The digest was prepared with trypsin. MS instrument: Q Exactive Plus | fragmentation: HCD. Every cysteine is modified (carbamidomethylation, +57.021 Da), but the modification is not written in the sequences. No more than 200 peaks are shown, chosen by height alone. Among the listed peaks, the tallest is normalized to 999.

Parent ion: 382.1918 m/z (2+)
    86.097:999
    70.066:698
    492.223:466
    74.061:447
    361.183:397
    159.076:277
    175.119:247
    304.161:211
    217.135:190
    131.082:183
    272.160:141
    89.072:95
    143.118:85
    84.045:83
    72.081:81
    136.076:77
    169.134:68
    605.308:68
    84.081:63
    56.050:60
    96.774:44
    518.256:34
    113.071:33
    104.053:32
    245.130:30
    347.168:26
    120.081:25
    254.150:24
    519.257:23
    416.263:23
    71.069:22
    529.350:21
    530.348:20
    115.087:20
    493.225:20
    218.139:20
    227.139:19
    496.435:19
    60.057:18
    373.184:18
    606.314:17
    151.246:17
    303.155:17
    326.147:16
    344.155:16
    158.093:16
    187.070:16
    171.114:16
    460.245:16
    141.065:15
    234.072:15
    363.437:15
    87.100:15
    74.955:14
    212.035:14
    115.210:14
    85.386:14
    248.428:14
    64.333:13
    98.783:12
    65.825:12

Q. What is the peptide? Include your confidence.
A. {"TGLMGER": "99%"}

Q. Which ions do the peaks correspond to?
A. a1 (74.061), E-18 immonium (84.045), L/I immonium (86.097), L/I immonium+i (87.100), M immonium (104.053), a2 (131.082), b2-18 (141.065), internal GL-28 (143.118), y1-17 (158.093), b2 (159.076), internal GL (171.114), y1 (175.119), internal GE (187.070), internal LM-28 (217.135), internal LM-28+i (218.139), internal LM (245.130), b3-18 (254.150), b3 (272.160), y5(2+) (303.155), y2 (304.161), y3-17 (344.155), y3 (361.183), parent-18(2+) (373.184), y4 (492.223), y4+i (493.225), y5 (605.308), y5+i (606.314)

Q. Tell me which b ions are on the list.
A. b2 and b3.

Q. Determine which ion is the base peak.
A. The ion L/I immonium accounts for m/z 86.097: the immonium ion of leucine or isoleucine.